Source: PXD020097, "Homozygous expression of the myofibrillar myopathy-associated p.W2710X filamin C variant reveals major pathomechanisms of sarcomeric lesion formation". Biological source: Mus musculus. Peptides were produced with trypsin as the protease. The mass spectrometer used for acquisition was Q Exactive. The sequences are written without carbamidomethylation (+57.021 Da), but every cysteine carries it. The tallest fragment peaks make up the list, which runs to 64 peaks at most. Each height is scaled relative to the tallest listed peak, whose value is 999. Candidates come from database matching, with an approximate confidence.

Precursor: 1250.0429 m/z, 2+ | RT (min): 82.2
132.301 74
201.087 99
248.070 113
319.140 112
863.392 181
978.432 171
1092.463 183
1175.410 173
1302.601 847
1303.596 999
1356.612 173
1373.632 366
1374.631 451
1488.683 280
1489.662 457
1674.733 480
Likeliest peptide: AESCYLTWDAPLDNGGSEITHY - 90%
Mods: only the fixed ones
Precursor mass error: +0.7 ppm
Explained intensity: 83%
Bonds covered: 8 of 21
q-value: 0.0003
From protein: Titin (Ttn, A2ASS6)
Organism: Mus musculus
Neutral mass: 2498.071 Da
Specificity: one end was not made by the enzyme
Order taken from the database: A1-E2, S3-T7, P11-L12, D13-N14, G15-T20, H21-Y22
Ion assignments: 1303.596 y12+i, 1302.601 y12, 1674.733 y15, 1374.631 y13+i, 1373.632 y13, 1488.683 y14, 1092.463 y10, 863.392 y8, 1356.612 y13-NH3, 248.070 int(SC), 319.140 y2, 201.087 b2